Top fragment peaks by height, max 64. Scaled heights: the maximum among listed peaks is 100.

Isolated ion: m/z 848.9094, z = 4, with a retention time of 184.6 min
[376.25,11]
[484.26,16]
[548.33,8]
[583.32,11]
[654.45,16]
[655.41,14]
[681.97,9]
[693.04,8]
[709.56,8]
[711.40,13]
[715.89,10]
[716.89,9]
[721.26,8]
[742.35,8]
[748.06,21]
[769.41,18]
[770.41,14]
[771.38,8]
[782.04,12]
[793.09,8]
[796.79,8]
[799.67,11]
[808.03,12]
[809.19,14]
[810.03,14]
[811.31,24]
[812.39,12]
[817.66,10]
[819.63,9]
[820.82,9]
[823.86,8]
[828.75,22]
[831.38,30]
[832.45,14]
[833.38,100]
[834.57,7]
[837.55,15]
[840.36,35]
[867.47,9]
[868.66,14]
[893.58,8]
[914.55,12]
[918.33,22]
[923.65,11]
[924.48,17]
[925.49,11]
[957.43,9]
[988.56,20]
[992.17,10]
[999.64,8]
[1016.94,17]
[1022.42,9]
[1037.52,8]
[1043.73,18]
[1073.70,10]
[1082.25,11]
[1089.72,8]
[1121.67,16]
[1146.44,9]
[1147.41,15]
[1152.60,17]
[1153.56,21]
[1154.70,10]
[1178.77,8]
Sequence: [TMT6plex]-FLSYALIDPTHEGTAEGM[Oxidation]ENMADAVTHAR
P(correct): 55%
Other contenders: [TMT6plex]-FLSYALIDPTHEGTAEGMENM[Oxidation]ADAVTHAR - 45%
The doubt is over which residue is modified.
Labelled peaks under the best match:
- 484.26: y(4)
- 583.32: y(5)
- 654.45: y(6)
- 769.41: y(7)
- 823.86: y(23)³⁺
- 837.55: b(13)²⁺
- 840.36: y(8)
- 914.55: b(15)-H2O²⁺
- 923.65: b(15)²⁺
- 924.48: b(6)
- 925.49: b(6) M+1
- 1016.94: b(17)²⁺
- 1022.42: y(19)²⁺
- 1037.52: b(7)
- 1152.60: b(8)
- 1178.77: y(22)²⁺

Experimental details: The sample derives from Homo sapiens. Recorded for this sample: run type: fraction series; strain: Jurkat; material: cells; health: T-cell acute lymphoblastic leukemia cell line; time: 4 hours; tmt channels: vehicle (DMSO) x3, ALV1 1 µM, ALV2 1 µM; fraction: 1. Proteolytic enzyme: trypsin. Peptides were fragmented with CID and the spectra were recorded on Orbitrap Fusion Lumos. MS2 resolution: low (0.5 m/z tolerance).